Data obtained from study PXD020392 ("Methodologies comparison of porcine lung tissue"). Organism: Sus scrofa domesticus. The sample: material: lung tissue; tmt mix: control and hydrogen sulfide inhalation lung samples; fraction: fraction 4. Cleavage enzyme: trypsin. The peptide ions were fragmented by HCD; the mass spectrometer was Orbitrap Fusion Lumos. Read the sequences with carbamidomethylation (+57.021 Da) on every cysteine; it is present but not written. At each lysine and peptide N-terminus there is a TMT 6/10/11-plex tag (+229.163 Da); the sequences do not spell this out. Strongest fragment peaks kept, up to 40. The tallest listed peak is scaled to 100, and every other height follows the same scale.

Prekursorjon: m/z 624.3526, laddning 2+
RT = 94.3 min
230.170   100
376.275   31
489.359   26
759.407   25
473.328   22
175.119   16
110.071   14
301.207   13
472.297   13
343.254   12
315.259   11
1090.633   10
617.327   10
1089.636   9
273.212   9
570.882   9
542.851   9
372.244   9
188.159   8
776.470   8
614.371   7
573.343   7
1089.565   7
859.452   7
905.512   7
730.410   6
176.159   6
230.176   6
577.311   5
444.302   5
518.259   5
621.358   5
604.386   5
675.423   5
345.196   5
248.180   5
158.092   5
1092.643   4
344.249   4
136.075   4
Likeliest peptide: ACGVLETIR (90%)
Theoretical neutral mass: 1246.6906 Da | Matched intensity: 36% | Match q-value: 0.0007 | Protein match: Unconventional myosin-Va (MYO5A, A0A0B8S046) | Residues: 683-691 | Measured neutral mass: 1246.691 Da
Fragment assignments: 158.09 y1-NH3, 175.12 y1, 230.17 whole tag, 273.21 a1, 301.21 b1, 518.26 b3, 617.33 b4, 730.41 b5, 859.45 b6